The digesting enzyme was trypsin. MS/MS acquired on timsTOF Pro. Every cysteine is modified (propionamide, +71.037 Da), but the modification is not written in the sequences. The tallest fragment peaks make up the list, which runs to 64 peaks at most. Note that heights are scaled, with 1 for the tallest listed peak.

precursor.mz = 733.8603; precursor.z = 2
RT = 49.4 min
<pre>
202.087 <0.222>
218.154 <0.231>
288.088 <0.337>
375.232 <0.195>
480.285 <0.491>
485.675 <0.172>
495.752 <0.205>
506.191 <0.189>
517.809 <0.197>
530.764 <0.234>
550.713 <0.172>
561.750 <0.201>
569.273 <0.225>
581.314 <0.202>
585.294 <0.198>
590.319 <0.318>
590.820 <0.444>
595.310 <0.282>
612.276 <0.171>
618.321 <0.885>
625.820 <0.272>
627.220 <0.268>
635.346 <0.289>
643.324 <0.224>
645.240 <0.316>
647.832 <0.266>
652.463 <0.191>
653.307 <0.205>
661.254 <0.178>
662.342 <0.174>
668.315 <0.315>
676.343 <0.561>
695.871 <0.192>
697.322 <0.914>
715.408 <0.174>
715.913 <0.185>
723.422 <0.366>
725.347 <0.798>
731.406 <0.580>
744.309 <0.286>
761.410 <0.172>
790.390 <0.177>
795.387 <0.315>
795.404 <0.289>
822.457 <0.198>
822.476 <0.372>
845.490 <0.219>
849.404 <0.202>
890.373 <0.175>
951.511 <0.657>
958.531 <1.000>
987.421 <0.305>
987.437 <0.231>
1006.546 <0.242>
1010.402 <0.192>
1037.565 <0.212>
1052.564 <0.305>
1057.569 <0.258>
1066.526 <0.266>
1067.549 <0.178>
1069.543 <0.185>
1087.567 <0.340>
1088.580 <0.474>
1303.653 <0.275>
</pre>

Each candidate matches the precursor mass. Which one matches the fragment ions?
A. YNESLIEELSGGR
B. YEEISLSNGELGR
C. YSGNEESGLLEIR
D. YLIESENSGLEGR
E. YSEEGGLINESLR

E fits best.

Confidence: confident, 99%
Ion assignments: y9 = 958.531, y5 = 618.321, precursor-NH3++ = 725.347, y6 = 731.406, y10 = 1087.567, y12 = 1303.653, y12-H2O++ = 643.324, b8 = 849.404, y3 = 375.232, y10-H2O = 1069.543